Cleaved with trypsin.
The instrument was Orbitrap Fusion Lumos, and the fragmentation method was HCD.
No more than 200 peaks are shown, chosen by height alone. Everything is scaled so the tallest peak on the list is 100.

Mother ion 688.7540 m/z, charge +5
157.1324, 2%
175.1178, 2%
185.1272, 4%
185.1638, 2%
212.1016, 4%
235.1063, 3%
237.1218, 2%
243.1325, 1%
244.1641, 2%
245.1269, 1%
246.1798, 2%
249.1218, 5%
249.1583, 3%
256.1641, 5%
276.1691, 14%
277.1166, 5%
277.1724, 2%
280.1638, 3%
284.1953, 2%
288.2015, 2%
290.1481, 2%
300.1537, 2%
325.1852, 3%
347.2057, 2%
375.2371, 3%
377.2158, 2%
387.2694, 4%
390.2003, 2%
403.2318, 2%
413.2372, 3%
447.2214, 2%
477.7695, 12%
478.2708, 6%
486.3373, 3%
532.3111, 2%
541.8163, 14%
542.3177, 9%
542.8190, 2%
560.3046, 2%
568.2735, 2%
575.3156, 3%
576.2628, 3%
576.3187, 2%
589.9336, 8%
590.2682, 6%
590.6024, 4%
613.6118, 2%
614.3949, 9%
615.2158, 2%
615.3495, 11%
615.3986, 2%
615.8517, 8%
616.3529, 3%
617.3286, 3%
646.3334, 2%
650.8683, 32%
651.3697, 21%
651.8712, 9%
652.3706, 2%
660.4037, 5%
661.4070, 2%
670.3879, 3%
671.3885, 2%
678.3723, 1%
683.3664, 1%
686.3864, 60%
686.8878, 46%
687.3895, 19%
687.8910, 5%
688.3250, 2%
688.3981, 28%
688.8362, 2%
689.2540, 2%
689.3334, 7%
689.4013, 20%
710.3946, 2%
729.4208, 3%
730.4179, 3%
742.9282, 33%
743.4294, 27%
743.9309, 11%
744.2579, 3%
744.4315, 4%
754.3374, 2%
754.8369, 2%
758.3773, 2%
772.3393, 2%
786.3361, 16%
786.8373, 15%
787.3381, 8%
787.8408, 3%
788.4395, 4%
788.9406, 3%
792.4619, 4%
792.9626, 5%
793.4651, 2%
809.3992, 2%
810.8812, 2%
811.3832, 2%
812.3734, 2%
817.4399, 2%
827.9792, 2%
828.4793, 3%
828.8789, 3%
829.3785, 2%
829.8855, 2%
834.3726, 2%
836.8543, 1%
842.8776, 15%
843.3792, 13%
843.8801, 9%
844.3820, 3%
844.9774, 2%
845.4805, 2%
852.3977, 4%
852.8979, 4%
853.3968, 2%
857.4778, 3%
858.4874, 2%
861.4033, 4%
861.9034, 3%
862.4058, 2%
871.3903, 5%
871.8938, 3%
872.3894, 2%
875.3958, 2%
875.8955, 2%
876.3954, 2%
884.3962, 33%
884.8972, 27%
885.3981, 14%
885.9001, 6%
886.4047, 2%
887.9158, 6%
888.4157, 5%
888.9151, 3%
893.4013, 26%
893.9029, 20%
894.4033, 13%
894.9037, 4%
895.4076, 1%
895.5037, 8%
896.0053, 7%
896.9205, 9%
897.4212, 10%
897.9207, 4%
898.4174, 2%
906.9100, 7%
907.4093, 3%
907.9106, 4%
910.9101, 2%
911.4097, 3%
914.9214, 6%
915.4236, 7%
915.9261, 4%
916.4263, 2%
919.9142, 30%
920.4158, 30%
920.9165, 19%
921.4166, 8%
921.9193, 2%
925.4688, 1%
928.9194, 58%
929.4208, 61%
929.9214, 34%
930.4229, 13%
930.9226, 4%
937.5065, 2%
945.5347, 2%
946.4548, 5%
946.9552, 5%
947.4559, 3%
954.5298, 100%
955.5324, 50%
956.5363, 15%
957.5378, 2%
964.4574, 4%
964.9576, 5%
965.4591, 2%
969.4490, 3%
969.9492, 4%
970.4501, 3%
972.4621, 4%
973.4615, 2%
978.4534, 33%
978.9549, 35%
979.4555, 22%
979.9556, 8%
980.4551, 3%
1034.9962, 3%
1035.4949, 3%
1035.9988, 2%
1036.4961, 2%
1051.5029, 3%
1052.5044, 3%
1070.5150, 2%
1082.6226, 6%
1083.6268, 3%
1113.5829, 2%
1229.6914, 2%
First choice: GSM(+15.99)DAHEVNSLREEITAVLAAFKPQDQVVLR (prob. 99%)
Calculated monoisotopic mass: 3438.7566 Da | Mass error: -6.7 ppm | Intensity explained: 76% | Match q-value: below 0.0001 | Observed mass: 3438.734 Da
Peak annotations: internal LA-CO at 157.1324 | y1 at 175.1178 | internal LA at 185.1272 | internal EI at 243.1325 | internal LAA at 256.1641 | internal FK at 276.1691 | internal FK isotope at 277.1724 | internal AVL at 284.1953 | y2 at 288.2015 | internal AAF at 290.1481 | internal AFK at 347.2057 | y3 at 387.2694 | internal LAAF at 403.2318 | y8++ at 477.7695 | y8++ isotope at 478.2708 | y4 at 486.3373 | y9++ at 541.8163 | y9++ isotope at 542.3177 | y9++ 2nd isotope at 542.8190 | y5 at 614.3949 | b6 at 615.2158 | y10++ at 615.3495 | y5 isotope at 615.3986 | y10++ isotope at 615.8517 | y10++ 2nd isotope at 616.3529 | y11++ at 650.8683 | y11++ isotope at 651.3697 | y11++ 2nd isotope at 651.8712 | y11++ 3rd isotope at 652.3706 | y12++ at 686.3864 | y12++ isotope at 686.8878 | y12++ 2nd isotope at 687.3895 | y12++ 3rd isotope at 687.8910 | y6 at 729.4208 | y6 isotope at 730.4179 | y13++ at 742.9282 | y13++ isotope at 743.4294 | y13++ 2nd isotope at 743.9309 | y13++ 3rd isotope at 744.4315 | b14++ at 786.3361 | b14++ isotope at 786.8373 | b14++ 2nd isotope at 787.3381 | b14++ 3rd isotope at 787.8408 | y14++ at 792.4619 | y14++ isotope at 792.9626 | y14++ 2nd isotope at 793.4651 | y15++ at 827.9792 | y15++ isotope at 828.4793 | b15-NH3++ at 834.3726 | b15++ at 842.8776 | b15++ isotope at 843.3792 | b15++ 2nd isotope at 843.8801 | b15++ 3rd isotope at 844.3820 | y7 at 857.4778 | y7 isotope at 858.4874 | b16-H2O++ at 884.3962 | b16-H2O++ isotope at 884.8972 | b16-H2O++ 2nd isotope at 885.3981 | b16-H2O++ 3rd isotope at 885.9001 | b16++ at 893.4013 | b16++ isotope at 893.9029 | b16++ 2nd isotope at 894.4033 | b16++ 3rd isotope at 894.9037 | b17-H2O++ at 919.9142 | b17-H2O++ isotope at 920.4158 | b17-H2O++ 2nd isotope at 920.9165 | b17-H2O++ 3rd isotope at 921.4166 | b17++ at 928.9194 | b17++ isotope at 929.4208 | b17++ 2nd isotope at 929.9214 | b17++ 3rd isotope at 930.4229 | y8-NH3 at 937.5065 | y8 at 954.5298 | y8 isotope at 955.5324 | y8 2nd isotope at 956.5363 | y8 3rd isotope at 957.5378 | b18-H2O++ at 969.4490 | b18-H2O++ isotope at 969.9492 | b18-H2O++ 2nd isotope at 970.4501 | b18++ at 978.4534 | b18++ isotope at 978.9549 | b18++ 2nd isotope at 979.4555 | b18++ 3rd isotope at 979.9556 | b19++ at 1034.9962 | b19++ isotope at 1035.4949 | b19++ 2nd isotope at 1035.9988 | b19++ 3rd isotope at 1036.4961 | b20++ at 1070.5150 | y9 at 1082.6226 | y9 isotope at 1083.6268 | y10 at 1229.6914